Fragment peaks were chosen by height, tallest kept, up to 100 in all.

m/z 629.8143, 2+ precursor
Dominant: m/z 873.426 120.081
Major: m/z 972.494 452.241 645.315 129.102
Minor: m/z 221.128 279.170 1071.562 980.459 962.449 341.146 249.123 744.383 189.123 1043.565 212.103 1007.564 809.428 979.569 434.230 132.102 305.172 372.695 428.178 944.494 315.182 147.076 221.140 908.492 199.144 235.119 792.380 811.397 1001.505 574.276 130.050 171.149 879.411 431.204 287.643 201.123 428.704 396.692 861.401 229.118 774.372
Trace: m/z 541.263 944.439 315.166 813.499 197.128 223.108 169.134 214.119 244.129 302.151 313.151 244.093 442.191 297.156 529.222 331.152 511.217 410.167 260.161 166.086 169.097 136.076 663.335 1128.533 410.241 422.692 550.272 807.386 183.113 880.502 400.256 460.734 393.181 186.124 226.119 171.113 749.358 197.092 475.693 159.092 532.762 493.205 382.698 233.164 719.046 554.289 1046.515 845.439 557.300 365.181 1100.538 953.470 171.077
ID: KWHPNESTFL - 99%
PTMs: none
Chemical formula: C59H83N15O16
Precursor mass error: -0.1 ppm
Share of listed intensity explained: 29%
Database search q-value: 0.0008
Protein match: WD_REPEATS_REGION domain-containing protein (pwp-1, Q9NAQ2)
Species: Caenorhabditis elegans
Neutral mass: 1257.614 Da
Specificity: one end was not made by the enzyme
What each peak is:
F immonium: 120.081
b3: 452.241
y2: 279.170
b8: 980.459
b8-H2O: 962.449
PNE internal: 341.146
b3-H2O: 434.230
y1: 132.102
PNES internal: 428.178
b2: 315.182
b6: 792.380
b7: 879.411
b7-H2O^2+: 431.204
b6^2+: 396.692
b7-H2O: 861.401
b6-H2O: 774.372
y8: 944.439
PNEST internal: 529.222
b5: 663.335
y7: 807.386
W immonium: 159.092

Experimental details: Taxon: Caenorhabditis elegans. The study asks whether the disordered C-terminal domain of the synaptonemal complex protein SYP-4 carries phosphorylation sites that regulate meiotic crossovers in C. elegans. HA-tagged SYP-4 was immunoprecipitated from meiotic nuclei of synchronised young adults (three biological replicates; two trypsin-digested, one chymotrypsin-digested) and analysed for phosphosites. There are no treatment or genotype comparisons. Sample conditions: strain: syp-4::ha(ie29); gfp::cosa-1(meIs8); genotype: HA-tagged SYP-4, GFP-tagged COSA-1; material: meiotic nuclei from germline; time: young adult (48 hours after L1); medium: peptone-enriched nematode growth medium with E. coli OP50; treatment: bait: anti-HA antibody (SYP-4::HA); extract: anti-HA immunoprecipitation, in-gel digestion. Digestion of the proteins employed chymotrypsin.